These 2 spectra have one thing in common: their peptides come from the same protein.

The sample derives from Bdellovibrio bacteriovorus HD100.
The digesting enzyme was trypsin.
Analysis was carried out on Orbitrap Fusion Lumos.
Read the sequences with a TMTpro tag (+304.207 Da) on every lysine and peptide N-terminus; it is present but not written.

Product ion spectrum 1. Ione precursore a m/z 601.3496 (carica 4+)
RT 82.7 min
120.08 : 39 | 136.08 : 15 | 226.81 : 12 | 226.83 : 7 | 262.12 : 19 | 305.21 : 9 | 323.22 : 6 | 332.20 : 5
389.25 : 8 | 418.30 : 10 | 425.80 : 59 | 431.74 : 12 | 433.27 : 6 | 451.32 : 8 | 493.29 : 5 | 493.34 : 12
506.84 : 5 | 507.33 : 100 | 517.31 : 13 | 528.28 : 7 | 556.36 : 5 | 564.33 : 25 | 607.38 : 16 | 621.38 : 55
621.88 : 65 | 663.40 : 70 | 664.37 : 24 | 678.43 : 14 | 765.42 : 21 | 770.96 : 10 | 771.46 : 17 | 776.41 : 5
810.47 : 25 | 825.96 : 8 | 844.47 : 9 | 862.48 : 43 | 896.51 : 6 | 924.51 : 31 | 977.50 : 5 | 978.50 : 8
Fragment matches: 389.25 = y3, 517.31 = y4, 664.37 = y5, 765.42 = y6, 862.48 = y7, 431.74 = y7²⁺, 977.50 = y8, 418.30 = b1, 425.80 = b2²⁺, 507.33 = b3²⁺, 621.38 = b5²⁺, 770.96 = b8²⁺, 844.47 = y7-H2O, 120.08 = immonium F, 136.08 = immonium Y, 305.21 = whole tag, 621.88 = b5²⁺ 13C, 771.46 = b8²⁺ 13C
Likeliest peptide: IKYPMLADPTFQLTR, 0.99

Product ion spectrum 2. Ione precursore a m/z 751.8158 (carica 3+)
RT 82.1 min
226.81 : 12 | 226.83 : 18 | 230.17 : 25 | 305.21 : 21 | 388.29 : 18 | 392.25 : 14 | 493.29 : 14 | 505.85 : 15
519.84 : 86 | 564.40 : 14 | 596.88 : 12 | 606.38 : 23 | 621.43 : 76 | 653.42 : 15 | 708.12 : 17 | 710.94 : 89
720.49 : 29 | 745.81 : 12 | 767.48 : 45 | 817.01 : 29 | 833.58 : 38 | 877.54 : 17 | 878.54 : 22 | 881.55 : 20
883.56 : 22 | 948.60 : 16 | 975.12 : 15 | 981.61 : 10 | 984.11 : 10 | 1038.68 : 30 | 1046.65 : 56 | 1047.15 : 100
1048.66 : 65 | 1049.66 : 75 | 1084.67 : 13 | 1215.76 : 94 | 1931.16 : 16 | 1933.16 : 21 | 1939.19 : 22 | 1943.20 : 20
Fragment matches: 564.40 = y2, 621.43 = y3, 720.49 = y4, 833.58 = y5, 948.60 = y6, 1215.76 = y9, 392.25 = b1, 493.29 = b2, 606.38 = b3, 1038.68 = b4, 519.84 = b4²⁺, 596.88 = b6²⁺, 653.42 = b7²⁺, 710.94 = b8²⁺, 767.48 = b9²⁺, 817.01 = b10²⁺, 745.81 = parent-H2O³⁺, 305.21 = whole tag
Likeliest peptide: STLKPGLDLVGKI, 0.99

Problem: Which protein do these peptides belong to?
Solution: Alkyl hydroperoxide reductase C (ahpC, Q6MK92).

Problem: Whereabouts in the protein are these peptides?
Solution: IKYPMLADPTFQLTR (93-107), STLKPGLDLVGKI (176-188).

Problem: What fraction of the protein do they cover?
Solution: Together they cover 28 out of 188 residues (15%).